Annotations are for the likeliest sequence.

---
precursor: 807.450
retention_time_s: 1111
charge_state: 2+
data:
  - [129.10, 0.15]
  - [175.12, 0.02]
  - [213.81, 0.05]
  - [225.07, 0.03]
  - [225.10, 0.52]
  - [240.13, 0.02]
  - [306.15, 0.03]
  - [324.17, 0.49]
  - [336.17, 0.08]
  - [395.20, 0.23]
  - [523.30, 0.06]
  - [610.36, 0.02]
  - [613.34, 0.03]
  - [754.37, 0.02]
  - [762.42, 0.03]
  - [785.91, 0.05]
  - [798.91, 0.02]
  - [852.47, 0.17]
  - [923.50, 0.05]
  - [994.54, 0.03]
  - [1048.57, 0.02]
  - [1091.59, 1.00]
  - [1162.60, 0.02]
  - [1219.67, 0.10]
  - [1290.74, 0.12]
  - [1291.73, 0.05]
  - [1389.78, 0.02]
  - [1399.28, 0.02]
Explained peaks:
* 175.12 = y_1
* 225.10 = b_2
* 240.13 = int(PAA)
* 306.15 = b_3-H2O
* 324.17 = b_3
* 395.20 = b_4
* 523.30 = b_5
* 610.36 = y_13++
* 613.34 = y_6
* 762.42 = b_8
* 852.47 = y_9
* 923.50 = y_10
* 994.54 = y_11
* 1091.59 = y_12
* 1219.67 = y_13
* 1290.74 = y_14
* 1389.78 = y_15
Likeliest peptide: SHVAKPAAPAAPAAAQR
Estimated probability: 99%
Competing matches: none found
PTMs: none
Formula: C70H116N24O20
Matched intensity: 85%
Stretches of unproven order: S1-H2, P9-A11, P12-Q16

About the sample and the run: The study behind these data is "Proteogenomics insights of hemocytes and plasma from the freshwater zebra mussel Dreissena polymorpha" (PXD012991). Origin (species): Dreissena polymorpha. Proteins were proteolysed with trypsin. Measurements were performed with Q Exactive as the instrument.